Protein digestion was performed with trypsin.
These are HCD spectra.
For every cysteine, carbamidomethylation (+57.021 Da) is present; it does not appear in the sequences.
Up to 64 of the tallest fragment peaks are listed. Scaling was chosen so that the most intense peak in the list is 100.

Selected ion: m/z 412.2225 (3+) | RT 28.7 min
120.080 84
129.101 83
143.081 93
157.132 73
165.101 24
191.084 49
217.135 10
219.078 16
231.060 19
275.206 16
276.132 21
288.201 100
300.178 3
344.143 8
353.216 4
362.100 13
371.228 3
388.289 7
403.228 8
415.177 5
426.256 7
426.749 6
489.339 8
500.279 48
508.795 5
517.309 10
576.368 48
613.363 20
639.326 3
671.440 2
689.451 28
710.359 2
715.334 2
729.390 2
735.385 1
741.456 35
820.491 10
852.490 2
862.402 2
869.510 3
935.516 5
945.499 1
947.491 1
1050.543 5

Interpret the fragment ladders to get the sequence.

Neutral precursor mass: 1233.646 Da, from m/z 412.2225 at charge 3+.

y series, read from the C-terminus, starting from water plus a proton (19.018):
y2 288.201: +269.183 = maybe L/I + R; order not shown
y3 403.228: +115.027 = D
y4 500.279: +97.051 = P
y5 613.363: +113.084 = L/I
y6 741.456: +128.093 = K
y7 869.510: +128.054 = Q
Going from the last y ion to the whole peptide (MH+): 365.14 = unidentified residues

Stepping through the b ions from the N-terminus, beginning from a proton (1.007):
b2 219.078: +218.071 = maybe A + M(+15.99), or M + S; order not shown
b(n) 735.385: +516.307 = unidentified residues

Between the cleavages of b 219.078 and y 869.510, by the precursor mass: 147.07 = F

Reading, N- to C-terminus: [218.071 Da]FQKLPD[269.183 Da] (unresolved stretches are given as masses). L stands for leucine or isoleucine, which have the same mass.

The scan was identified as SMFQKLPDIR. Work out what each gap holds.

218.071: SM, 218.073 by calculation
269.183: IR, 269.185 by calculation
Its calculated mass is 1233.654 Da, and the precursor gives 1233.646.

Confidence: almost certain, 99%
Labelled peaks:
288.201  y2
403.228  y3
500.279  y4
613.363  y5
741.456  y6
371.228  y6(2+)
869.510  y7
508.795  y8(2+)
219.078  b2
735.385  b6
852.490  y7-NH3
426.256  y7-H2O(2+)
426.749  y7-NH3(2+)
191.084  a2
276.132  internal FQ
517.309  internal FQKL
120.080  imm(F)